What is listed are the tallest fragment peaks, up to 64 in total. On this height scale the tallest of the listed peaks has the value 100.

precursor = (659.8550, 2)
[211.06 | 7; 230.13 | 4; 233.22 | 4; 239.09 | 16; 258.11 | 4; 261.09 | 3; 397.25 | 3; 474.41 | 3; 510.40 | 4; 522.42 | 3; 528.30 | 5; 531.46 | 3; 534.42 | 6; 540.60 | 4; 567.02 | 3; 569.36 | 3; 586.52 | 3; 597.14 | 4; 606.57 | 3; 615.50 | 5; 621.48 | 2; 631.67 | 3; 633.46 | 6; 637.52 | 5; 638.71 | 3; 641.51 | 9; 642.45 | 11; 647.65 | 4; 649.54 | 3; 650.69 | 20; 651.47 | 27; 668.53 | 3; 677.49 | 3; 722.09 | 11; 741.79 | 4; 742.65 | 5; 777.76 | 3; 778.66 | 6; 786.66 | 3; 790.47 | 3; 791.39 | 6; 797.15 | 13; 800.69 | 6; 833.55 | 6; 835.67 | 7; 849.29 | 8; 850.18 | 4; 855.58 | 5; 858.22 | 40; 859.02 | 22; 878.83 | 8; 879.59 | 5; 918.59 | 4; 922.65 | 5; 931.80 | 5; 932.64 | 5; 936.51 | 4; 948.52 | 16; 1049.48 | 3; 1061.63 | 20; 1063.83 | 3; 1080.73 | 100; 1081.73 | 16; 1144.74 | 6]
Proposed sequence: (+57.02)-SLIDTVVHYSK, about even
Neutral mass: 1317.695 Da
Fragment ions:
230.13,a2
397.25,y3
531.46,y9++
534.42,y4
569.36,b5-H2O
615.50,y5-H2O
633.46,y5
650.69,prec-H2O++
668.53,b6-H2O
833.55,y7
922.65,b8
948.52,y8
1061.63,y9

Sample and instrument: Organism: Bacillus subtilis subsp. subtilis str. 168. Sample details: strain: 168 trp+; material: cells; extract: trypsin digest; method: LTQ Orbitrap Elite, CID. Peptides were generated by digestion with trypsin. Peptide fragmentation: CID. The fragment scans are low resolution (about ±0.5 m/z).